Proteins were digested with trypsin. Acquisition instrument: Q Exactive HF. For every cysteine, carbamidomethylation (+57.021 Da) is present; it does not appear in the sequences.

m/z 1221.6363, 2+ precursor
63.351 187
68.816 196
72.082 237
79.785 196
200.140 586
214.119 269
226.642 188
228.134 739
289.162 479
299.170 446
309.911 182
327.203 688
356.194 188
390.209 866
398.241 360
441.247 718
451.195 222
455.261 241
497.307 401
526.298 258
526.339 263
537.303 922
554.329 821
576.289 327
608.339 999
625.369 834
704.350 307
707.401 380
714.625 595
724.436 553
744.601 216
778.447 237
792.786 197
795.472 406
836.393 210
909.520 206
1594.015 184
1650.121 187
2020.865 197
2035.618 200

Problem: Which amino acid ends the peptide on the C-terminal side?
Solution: Arginine (R)

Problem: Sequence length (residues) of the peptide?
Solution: 22 amino acid residues.

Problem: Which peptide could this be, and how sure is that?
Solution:
- QVVNIAVANPDYPIIMQWTGGR, 0.99

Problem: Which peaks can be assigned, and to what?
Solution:
289.162	y3
390.209	y4
576.289	y5
704.350	y6
228.134	b2
327.203	b3
441.247	b4
554.329	b5
625.369	b6
724.436	b7
795.472	b8
909.520	b9
537.303	b5-NH3
608.339	b6-NH3
707.401	b7-NH3
778.447	b8-NH3
200.140	a2
526.339	a5
214.119	internal VN
299.170	internal NIA
356.194	internal AVAN
398.241	internal VNIA
72.082	imm V

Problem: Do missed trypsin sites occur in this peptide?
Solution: Missed sites: 0.